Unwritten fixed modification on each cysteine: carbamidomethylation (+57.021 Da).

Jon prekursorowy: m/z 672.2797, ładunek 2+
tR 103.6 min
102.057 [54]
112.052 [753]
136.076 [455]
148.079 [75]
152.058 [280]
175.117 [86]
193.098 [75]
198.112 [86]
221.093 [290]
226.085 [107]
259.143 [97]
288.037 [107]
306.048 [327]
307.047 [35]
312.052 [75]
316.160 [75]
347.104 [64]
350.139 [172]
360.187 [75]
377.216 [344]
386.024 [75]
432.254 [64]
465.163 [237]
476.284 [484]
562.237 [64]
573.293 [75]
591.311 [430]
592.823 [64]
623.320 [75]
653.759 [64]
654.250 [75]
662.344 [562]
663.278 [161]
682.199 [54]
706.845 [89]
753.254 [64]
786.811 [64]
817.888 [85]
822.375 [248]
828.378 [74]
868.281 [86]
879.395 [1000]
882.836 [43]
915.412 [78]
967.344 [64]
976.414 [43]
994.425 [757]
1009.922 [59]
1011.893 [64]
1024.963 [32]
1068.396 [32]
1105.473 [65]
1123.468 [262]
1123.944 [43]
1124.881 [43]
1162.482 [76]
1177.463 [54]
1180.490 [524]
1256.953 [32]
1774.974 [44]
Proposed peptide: YGEDGCADVTTR [near certain]
PTMs: only the fixed ones | Calculated monoisotopic mass: 1342.5459 Da | Precursor mass error: -0.8 ppm | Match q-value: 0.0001 | Measured neutral mass: 1342.545 Da
Matched peaks:
175.117 y(1)
377.216 y(3)
476.284 y(4)
591.311 y(5)
662.344 y(6)
822.375 y(7)
879.395 y(8)
994.425 y(9)
1123.468 y(10)
562.237 y(10)++
1180.490 y(11)
221.093 b(2)
350.139 b(3)
465.163 b(4)
753.254 b(7)
868.281 b(8)
967.344 b(9)
1068.396 b(10)
259.143 y(2)-NH3
360.187 y(3)-NH3
573.293 y(5)-H2O
976.414 y(9)-H2O
1105.473 y(10)-H2O
1162.482 y(11)-H2O
193.098 a(2)
663.278 precursor-H2O++
347.104 int(CAD)
136.076 imm(Y)

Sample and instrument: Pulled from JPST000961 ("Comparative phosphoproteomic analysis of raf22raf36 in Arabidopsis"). The material is from Arabidopsis thaliana. Phosphopeptide-enriched protein digests from Arabidopsis plants analysed by LC-MS/MS on a TripleTOF 5600. Protein digestion was performed with trypsin. The experiment used TripleTOF 5600 as its mass spectrometer.